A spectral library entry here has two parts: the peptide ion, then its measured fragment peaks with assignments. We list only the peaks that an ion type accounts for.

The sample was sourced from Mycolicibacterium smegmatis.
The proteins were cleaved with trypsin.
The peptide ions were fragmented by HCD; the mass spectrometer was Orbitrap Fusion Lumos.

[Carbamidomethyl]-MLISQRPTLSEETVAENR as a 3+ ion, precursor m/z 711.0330
<peaks>
161.074(17%) (a1)
175.118(2%) (y1)
274.157(61%) (a2)
289.161(8%) (y2)
302.152(26%) (b2)
302.171(1%) (internal-TLS)
393.715(1%) (b6++)
415.236(3%) (b3)
418.202(2%) (y3)
485.282(2%) (internal-ISQR)
489.240(9%) (y4)
588.308(6%) (y5)
689.355(8%) (y6)
751.381(3%) (y13++)
850.419(5%) (y15-NH3++)
858.926(45%) (y15++)
915.467(100%) (y16++)
972.010(16%) (y17++)
1034.472(4%) (y9)
1097.604(1%) (b9)
1345.653(5%) (y12)
</peaks>
P(correct): 0.85
Other possibilities: M[Carbamidomethyl]LISQRPTLSEETVAENR (confidence 0.05)

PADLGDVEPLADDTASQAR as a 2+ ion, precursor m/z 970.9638
<peaks>
169.096(6%) (b2)
175.118(2%) (y1)
201.122(2%) (internal-DL-CO)
229.117(3%) (internal-DL)
246.156(2%) (y2)
284.123(45%) (b3)
369.212(10%) (a4)
385.207(2%) (internal-LGDV)
397.207(9%) (b4)
401.165(6%) (internal-DLGD)
426.233(2%) (a5)
454.228(7%) (b5)
461.244(4%) (y4)
532.282(3%) (y5)
551.244(11%) (b6-H2O)
569.254(30%) (b6)
633.329(14%) (y6)
640.328(5%) (a7)
650.311(3%) (b7-H2O)
668.322(8%) (b7)
748.355(14%) (y7)
769.369(2%) (a8)
779.352(4%) (b8-H2O)
797.364(15%) (b8)
863.381(9%) (y8)
934.418(14%) (y9)
961.952(2%) (p-H2O++)
1007.500(2%) (b10)
1047.505(4%) (y10)
1126.547(3%) (y11-H2O)
1127.533(3%) (y11-NH3)
1144.554(100%) (y11)
1255.586(10%) (y12-H2O)
1273.597(31%) (y12)
1372.664(16%) (y13)
1487.693(6%) (y14)
1544.712(15%) (y15)
1657.798(3%) (y16)
1772.818(2%) (y17)
</peaks>
P(correct): 0.99